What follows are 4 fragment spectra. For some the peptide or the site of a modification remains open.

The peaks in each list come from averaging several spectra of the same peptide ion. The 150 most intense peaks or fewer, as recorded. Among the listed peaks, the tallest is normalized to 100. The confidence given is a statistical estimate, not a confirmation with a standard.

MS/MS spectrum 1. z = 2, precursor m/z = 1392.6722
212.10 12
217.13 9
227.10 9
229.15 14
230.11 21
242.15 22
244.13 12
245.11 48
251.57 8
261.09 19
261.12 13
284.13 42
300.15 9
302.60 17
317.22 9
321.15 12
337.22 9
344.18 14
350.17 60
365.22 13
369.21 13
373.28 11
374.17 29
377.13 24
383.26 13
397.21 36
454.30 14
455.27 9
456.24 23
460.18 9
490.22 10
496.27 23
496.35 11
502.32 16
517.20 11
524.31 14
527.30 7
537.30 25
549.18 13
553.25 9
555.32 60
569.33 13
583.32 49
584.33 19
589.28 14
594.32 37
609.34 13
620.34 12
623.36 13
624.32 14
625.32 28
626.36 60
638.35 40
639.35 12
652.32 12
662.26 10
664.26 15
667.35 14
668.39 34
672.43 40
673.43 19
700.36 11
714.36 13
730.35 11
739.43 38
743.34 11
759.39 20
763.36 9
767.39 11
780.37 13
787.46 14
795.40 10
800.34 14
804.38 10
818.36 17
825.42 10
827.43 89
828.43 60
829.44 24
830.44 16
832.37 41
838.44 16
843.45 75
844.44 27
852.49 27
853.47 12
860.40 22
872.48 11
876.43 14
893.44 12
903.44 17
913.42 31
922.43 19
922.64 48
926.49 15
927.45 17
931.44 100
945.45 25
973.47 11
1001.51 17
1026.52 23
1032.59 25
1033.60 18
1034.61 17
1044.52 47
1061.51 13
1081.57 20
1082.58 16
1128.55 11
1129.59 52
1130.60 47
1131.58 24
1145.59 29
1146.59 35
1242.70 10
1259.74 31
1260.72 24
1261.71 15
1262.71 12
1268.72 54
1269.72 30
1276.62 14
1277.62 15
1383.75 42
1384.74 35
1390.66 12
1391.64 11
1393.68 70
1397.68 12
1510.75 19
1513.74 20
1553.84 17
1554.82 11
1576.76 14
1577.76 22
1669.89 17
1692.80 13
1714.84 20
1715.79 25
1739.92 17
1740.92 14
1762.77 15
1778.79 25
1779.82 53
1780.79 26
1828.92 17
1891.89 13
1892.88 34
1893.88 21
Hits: {"LQAGGYGFVISDWNM(+15.99)PNMDGLELLK": "80%", "LQAGGYGFVISDWNMPNM(+15.99)DGLELLK": "10%"}
Fragment assignments for the first candidate: y3 373.28, y4 502.32, y6 672.43, y7 787.46, y10 1129.59, y11 1276.62, y12 1390.66, y13 1576.76, y15 1778.79, y16 1891.89, b2 242.15, b9 893.44, y13-NH3^2 780.37, b9-NH3 876.43, y6 iso1 673.43, y10 iso1 1130.60, y11 iso1 1277.62, y12 iso1 1391.64, y13 iso1 1577.76

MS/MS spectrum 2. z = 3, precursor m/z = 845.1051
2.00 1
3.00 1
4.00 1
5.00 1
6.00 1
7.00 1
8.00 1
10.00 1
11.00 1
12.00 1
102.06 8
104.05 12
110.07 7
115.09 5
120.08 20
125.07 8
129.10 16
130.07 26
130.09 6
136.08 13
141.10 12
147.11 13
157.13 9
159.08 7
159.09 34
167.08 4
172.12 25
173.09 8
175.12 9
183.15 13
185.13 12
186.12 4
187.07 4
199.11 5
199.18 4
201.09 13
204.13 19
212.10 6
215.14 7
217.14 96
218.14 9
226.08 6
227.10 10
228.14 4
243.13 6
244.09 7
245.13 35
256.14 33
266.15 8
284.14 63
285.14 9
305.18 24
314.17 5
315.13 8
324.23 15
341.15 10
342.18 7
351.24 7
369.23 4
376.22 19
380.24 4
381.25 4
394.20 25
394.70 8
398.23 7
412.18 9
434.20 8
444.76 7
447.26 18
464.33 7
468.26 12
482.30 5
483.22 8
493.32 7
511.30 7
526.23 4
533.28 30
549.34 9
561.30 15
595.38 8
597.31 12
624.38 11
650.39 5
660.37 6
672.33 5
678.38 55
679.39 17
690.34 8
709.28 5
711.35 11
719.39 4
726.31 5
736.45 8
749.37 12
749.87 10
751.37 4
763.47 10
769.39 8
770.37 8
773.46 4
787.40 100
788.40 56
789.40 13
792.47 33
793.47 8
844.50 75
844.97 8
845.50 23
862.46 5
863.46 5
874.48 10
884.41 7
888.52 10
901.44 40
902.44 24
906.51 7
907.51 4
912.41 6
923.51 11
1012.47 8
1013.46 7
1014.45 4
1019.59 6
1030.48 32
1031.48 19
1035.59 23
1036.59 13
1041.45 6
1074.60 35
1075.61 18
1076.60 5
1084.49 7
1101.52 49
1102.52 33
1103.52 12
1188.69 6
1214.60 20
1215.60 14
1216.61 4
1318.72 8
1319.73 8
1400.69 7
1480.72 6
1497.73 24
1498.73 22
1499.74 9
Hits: {"MIPAPLLGEIPWLAEN(+0.98)PENAATGK": "99%"}
PTMs: deamidation on N16 | Order not shown by the fragments: M1-I2, A4-L7, G8-I10, P11-W12, L13-N16
Fragment assignments: y1 147.11, y2 204.13, y3 305.18, y4 376.22, y5 447.26, y6 561.30, y7 690.34, y8 787.40, y8^2 394.20, b2 245.13, b3 342.18, b7 736.45, b10 1035.59, b12 1318.72, y1-H2O 129.10, y1-NH3 130.09, y2-H2O 186.12, y7-H2O 672.33, y8-H2O 769.39, y8-NH3 770.37, y9-H2O 884.41, y10-H2O 1013.46, y11-H2O 1084.49, y14-H2O 1480.72, a2 217.14, int PAP 266.15, int LAE 314.17, int ENA 315.13, int PLL 324.23, int PEN 341.15, int PLLG 381.25, int PENA 412.18, int PWLA 468.26, int PENAA 483.22, int PAPLLG 549.34, int PWLAE 597.31, imm(E) 102.06, imm(M) 104.05, imm(W) 159.09, a2 iso1 218.14, y8^2 iso1 394.70, y8 iso1 788.40, y8 iso2 789.40, y10-H2O iso1 1014.45, b10 iso1 1036.59, b12 iso1 1319.73

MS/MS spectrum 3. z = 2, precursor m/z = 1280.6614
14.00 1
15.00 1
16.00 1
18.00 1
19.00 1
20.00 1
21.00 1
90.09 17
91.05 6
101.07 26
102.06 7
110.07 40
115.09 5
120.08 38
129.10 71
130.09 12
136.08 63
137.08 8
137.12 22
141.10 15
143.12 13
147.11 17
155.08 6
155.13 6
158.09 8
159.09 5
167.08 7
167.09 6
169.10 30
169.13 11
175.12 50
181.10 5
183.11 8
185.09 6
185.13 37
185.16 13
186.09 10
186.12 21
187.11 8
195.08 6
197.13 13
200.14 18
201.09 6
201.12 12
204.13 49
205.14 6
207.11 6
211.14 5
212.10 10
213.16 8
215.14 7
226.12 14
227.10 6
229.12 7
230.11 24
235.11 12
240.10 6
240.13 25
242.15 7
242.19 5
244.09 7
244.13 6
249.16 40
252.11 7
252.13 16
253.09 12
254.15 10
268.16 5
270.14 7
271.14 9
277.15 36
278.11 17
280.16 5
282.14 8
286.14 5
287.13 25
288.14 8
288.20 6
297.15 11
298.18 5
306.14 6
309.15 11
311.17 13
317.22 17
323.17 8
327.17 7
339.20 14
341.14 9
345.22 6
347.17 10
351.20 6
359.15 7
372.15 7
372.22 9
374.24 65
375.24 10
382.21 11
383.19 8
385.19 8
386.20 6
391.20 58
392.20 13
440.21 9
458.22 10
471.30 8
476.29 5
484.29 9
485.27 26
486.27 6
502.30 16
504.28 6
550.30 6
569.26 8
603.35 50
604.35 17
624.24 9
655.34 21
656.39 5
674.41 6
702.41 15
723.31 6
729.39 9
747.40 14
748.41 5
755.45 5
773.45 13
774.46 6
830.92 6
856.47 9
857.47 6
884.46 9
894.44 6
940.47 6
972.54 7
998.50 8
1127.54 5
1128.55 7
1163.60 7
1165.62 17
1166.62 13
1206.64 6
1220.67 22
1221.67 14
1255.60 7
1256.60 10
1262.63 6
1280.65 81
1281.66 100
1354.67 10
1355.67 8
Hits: {"LYNLKDHNEQVSFAQAVTQGLGK": "99%"}
PTMs: none | Order not shown by the fragments: L1-Y2, K5-D6, S12-F13, A14-Q15
Fragment assignments: y1 147.11, y2 204.13, y3 317.22, y4 374.24, y5 502.30, y6 603.35, y7 702.41, y8 773.45, y10 972.54, y12 1206.64, b2 277.15, b3 391.20, b4 504.28, b6 747.40, b7 884.46, b8 998.50, b9 1127.54, b10 1255.60, b11 1354.67, b15^2 894.44, y1-H2O 129.10, y1-NH3 130.09, y2-H2O 186.12, y2-NH3 187.11, y5-NH3 485.27, b6-H2O 729.39, a2 249.16, a4 476.29, a7 856.47, precursor^2 1280.65, int AQA 271.14, int TQG 287.13, int SFA-H2O 288.14, int SFA 306.14, int FAQ 347.17, int NEQ 372.15, int VTQG 386.20, imm(Q) 101.07, imm(E) 102.06, imm(H) 110.07, imm(F) 120.08, imm(Y) 136.08, imm(Y) iso1 137.08, y2 iso1 205.14, y4 iso1 375.24, b3 iso1 392.20, y5-NH3 iso1 486.27, y6 iso1 604.35, b6 iso1 748.41, y8 iso1 774.46, a7 iso1 857.47, b9 iso1 1128.55, b11 iso1 1355.67

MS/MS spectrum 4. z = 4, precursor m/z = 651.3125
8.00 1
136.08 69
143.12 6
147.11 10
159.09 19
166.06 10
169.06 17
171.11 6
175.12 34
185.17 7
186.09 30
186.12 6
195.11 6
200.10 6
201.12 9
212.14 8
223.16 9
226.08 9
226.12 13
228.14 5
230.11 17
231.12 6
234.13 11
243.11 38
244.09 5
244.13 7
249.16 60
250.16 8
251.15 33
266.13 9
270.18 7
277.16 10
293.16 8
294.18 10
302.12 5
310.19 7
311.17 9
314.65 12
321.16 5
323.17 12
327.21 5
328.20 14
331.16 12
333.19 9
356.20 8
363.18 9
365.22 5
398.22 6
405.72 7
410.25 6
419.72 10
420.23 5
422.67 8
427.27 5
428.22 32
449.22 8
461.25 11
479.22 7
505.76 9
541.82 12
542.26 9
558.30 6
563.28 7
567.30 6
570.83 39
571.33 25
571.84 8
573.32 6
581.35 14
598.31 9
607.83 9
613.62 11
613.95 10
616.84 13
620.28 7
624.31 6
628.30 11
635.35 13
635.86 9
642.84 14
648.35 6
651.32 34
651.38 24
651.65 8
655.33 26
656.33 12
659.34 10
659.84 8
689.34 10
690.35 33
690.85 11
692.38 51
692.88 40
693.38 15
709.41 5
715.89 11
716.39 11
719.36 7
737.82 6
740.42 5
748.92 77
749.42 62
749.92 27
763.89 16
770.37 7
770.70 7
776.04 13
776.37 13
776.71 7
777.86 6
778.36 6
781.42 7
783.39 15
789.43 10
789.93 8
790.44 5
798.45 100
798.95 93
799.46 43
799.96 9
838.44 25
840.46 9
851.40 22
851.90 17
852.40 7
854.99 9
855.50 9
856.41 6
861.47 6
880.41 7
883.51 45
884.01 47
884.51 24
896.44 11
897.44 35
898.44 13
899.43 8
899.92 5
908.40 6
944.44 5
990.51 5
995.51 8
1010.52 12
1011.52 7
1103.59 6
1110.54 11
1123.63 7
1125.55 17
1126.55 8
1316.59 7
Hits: {"LYGN(+0.98)LDKTQADAWDINQGHQSAR": "98%"}
PTMs: deamidation on N4 | Order not shown by the fragments: L1-Y2, G3-W13, S21-A22
Fragment assignments: y1 175.12, y3 333.19, y4 461.25, y5 598.31, y6 655.33, y7 783.39, y8 897.44, y9 1010.52, y9^2 505.76, y10 1125.55, y10^2 563.28, y21^3 776.04, b2 277.16, y8-NH3 880.41, a2 249.16, precursor^4 651.32, int INQ 356.20, imm(Y) 136.08, imm(W) 159.09, a2 iso1 250.16, y6 iso1 656.33, y21^3 iso1 776.37, y21^3 iso2 776.71, y8 iso1 898.44, y8 iso2 899.43, y9 iso1 1011.52, y10 iso1 1126.55

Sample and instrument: Sample organism: Escherichia coli. Fragmentation was done with HCD.